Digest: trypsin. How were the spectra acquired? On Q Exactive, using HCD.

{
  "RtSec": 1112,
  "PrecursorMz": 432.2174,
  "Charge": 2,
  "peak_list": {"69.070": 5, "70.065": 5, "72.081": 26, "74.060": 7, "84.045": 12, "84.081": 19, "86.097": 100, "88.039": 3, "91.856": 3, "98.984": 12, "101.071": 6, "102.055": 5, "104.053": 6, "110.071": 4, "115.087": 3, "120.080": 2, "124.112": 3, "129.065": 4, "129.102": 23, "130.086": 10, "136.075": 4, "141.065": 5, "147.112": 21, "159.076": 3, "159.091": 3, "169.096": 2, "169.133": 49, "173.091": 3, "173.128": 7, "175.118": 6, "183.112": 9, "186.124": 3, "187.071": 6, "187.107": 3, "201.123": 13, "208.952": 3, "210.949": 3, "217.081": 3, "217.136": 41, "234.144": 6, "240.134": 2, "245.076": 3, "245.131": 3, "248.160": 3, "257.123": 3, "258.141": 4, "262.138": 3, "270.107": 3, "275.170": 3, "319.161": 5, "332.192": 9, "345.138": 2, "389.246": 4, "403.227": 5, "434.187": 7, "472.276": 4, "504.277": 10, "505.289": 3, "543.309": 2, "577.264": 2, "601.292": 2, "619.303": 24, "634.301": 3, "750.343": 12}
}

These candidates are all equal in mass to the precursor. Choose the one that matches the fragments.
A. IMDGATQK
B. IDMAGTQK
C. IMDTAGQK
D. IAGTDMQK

Option C: IMDTAGQK.

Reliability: 99%
Explained peaks:
imm. L/I 86.097
a2+ 217.136
y6+ 619.303
y1-H2O+ 129.102
y1+ 147.112
imm. K-NH3 84.081
y7+ 750.343
imm. Q-NH3 84.045
y1-NH3+ 130.086
y5+ 504.277
y3+ 332.192
imm. T 74.060
imm. Q 101.071
imm. M 104.053
y4+ 403.227
y2-NH3+ 258.141
internal AG 129.065
internal DT 217.081
y2+ 275.170
imm. D 88.039
b2+ 245.131
internal TA 173.091
internal AGQ 257.123
internal DTAG 345.138
y6-H2O+ 601.292